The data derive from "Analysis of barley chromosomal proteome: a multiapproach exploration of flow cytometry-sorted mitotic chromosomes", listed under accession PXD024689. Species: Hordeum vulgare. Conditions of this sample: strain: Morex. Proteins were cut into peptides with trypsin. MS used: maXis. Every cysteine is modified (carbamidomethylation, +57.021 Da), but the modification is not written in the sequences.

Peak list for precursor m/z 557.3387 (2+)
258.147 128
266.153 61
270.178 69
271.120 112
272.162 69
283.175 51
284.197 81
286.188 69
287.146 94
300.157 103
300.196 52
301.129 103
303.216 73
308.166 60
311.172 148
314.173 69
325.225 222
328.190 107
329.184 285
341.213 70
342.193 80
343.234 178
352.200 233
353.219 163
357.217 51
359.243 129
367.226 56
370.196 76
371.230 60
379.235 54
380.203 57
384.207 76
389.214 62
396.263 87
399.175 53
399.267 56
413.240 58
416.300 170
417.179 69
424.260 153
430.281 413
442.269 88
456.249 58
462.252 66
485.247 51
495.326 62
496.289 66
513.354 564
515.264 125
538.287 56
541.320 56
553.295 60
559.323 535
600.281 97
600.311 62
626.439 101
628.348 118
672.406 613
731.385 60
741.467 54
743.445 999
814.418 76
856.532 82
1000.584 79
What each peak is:
258.147: b(3)
272.162: internal SIA
314.173: internal AIE
328.190: y(6)-NH3++
329.184: internal GSIA
343.234: a(4)
353.219: b(4)-H2O
359.243: y(3)
371.230: b(4)
424.260: b(5)-H2O
430.281: y(4)
442.269: b(5)
541.320: y(5)-H2O
559.323: y(5)
672.406: y(6)
743.445: y(7)
856.532: y(8)
1000.584: y(10)
Best hit: LGSIAIEAALR, probability 0.99
Modifications: none; Calculated mass: 1112.6554 Da; Bond coverage: 7 of 10; From protein: Acetyl-CoA C-acetyltransferase (LOC123395371, A0A8I7B8T8); Organism: Hordeum vulgare; Measured neutral mass: 1112.663 Da